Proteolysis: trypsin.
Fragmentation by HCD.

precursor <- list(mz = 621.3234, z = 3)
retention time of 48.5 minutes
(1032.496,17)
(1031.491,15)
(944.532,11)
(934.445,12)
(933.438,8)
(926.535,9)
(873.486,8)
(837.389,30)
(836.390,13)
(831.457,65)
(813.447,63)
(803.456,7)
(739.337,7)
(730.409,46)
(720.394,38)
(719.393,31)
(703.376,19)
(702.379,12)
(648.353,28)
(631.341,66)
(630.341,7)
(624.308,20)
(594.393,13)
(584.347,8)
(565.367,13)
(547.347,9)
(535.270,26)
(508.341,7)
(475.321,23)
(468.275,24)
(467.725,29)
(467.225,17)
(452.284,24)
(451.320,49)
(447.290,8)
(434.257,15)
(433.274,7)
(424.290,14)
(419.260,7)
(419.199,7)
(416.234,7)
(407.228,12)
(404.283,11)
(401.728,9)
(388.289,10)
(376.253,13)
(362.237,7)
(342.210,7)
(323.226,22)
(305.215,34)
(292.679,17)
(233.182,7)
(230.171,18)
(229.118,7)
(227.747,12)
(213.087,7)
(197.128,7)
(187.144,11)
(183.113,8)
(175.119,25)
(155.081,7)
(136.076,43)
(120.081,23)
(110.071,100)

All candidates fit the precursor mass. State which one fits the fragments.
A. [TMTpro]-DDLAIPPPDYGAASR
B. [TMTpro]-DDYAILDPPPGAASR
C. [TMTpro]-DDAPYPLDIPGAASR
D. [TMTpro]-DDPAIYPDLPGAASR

A fits best. Ion types: b and y; matched: 9 for A, 2 for B, 2 for C and 2 for D.

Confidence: 99%
Matched peaks:
| m/z | ion |
|---|---|
| 136.076 | imm(Y) |
| 305.215 | intact tag |
| 719.393 | b4 |
| 648.353 | b3 |
| 535.270 | b2 |
| 175.119 | y1 |
| 624.308 | y6 |
| 467.225 | y9++ |
| 836.390 | y8 |
| 933.438 | y9 |
| 739.337 | y7 |
| 630.341 | b3-H2O |